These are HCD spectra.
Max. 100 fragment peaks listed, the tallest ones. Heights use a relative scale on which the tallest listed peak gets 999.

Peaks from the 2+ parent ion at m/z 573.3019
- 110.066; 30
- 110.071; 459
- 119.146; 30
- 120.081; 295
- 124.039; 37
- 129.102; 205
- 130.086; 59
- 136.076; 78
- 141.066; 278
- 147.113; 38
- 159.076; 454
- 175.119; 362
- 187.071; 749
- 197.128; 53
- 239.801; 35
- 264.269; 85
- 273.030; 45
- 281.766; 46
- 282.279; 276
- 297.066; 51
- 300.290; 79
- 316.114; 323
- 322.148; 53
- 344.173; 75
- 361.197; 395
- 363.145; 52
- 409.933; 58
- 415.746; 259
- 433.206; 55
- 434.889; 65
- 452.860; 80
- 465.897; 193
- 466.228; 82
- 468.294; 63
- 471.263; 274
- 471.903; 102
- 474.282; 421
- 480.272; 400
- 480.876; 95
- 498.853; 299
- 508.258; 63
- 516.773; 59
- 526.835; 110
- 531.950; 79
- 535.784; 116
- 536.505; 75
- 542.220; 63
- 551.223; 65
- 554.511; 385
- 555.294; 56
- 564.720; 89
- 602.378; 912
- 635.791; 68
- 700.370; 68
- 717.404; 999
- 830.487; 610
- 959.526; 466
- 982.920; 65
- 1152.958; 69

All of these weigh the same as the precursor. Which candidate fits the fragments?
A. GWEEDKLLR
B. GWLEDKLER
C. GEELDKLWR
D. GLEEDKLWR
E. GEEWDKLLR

C fits best.

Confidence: 99%
Marked peaks: y5 = 717.404 | y4 = 602.378 | b2 = 187.071 | y6 = 830.487 | y7 = 959.526 | a2 = 159.076 | y3 = 474.282 | y7^2+ = 480.272 | y2 = 361.197 | y1 = 175.119 | b3 = 316.114 | y7-18^2+ = 471.263 | y6^2+ = 415.746 | y8-18^2+ = 535.784 | y2-17 = 344.173